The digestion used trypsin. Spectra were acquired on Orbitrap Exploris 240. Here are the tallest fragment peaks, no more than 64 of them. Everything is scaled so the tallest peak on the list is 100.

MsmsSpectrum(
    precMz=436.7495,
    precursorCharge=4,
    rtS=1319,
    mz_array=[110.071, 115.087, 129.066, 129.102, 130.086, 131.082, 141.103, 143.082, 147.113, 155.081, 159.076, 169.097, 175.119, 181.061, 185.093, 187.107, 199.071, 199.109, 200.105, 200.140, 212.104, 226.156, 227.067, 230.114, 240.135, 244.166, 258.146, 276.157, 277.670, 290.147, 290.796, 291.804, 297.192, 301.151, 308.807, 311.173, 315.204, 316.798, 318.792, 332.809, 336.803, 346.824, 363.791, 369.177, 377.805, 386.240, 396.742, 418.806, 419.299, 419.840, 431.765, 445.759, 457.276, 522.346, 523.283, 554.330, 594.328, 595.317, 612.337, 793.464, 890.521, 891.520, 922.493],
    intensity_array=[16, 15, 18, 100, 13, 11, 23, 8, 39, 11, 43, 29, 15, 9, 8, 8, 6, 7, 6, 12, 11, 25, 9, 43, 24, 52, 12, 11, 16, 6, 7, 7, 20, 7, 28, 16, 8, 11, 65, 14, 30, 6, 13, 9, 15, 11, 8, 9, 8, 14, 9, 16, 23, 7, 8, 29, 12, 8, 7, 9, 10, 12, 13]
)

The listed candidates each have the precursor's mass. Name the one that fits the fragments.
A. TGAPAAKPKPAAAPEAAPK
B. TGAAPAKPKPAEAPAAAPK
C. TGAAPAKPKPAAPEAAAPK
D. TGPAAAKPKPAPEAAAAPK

B. Matches (b and y ions) = 10 for A, 12 for B, 10 for C and 8 for D.

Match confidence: 99%
Fragment ions: 147.113 is y1 +K, 244.166 is y2 +P, 315.204 is y3 +A, 386.240 is y4 +A, 457.276 is y5 +A, 554.330 is y6 +P, 277.670 is y6(2+), 922.493 is y10, 793.464 is y17(2+), 159.076 is b2 +TG, 230.114 is b3 +A, 301.151 is b4 +A, 129.102 is y1-H2O, 130.086 is y1-NH3, 226.156 is y2-H2O, 297.192 is y3-H2O, 212.104 is b3-H2O, 131.082 is a2, 200.105 is int. GAA, 240.135 is int. AAP, 311.173 is int. AAPA, 369.177 is int. PAEA, 594.328 is int. PKPAEA